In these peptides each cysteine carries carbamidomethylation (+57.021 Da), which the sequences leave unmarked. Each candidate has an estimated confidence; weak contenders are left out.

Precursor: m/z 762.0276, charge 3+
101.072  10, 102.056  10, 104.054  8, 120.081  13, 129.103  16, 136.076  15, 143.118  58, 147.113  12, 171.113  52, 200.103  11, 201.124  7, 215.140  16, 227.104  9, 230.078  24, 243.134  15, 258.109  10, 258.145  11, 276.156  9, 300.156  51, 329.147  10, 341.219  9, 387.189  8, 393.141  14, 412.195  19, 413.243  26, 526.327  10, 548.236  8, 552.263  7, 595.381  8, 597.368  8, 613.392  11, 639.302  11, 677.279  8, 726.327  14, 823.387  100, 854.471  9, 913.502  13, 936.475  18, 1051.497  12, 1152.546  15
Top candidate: AVEILAQEMM(ox)TDLPSSFEEK
ID confidence: possible
Other possibilities: AVEILAQEM(ox)MTDLPSSFEEK (possible)
These differ only in where the modification sits.
From protein: Sterol carrier protein 2 (SCP2, P22307); Protein positions: 251-270
What each peak is (first sequence):
101.07 → imm(Q)
102.06 → imm(E)
104.05 → imm(M)
120.08 → imm(F)
129.10 → y1-18
143.12 → a2
147.11 → y1
171.11 → b2
200.10 → internal AQ
215.14 → internal EI-28
243.13 → internal EI
258.11 → internal QE
258.15 → y2-18
276.16 → y2
300.16 → b3
329.15 → internal AQE
387.19 → y3-18
412.20 → y7^2+
413.24 → b4
526.33 → b5
548.24 → internal PSSFE
552.26 → y4
597.37 → b6
639.30 → y5
677.28 → internal PSSFEE
726.33 → y6
823.39 → y7
854.47 → b8
936.48 → y8
1051.50 → y9
1152.55 → y10

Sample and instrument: Material from Homo sapiens was analysed. For digestion, trypsin was used. The peptide ions were fragmented by HCD.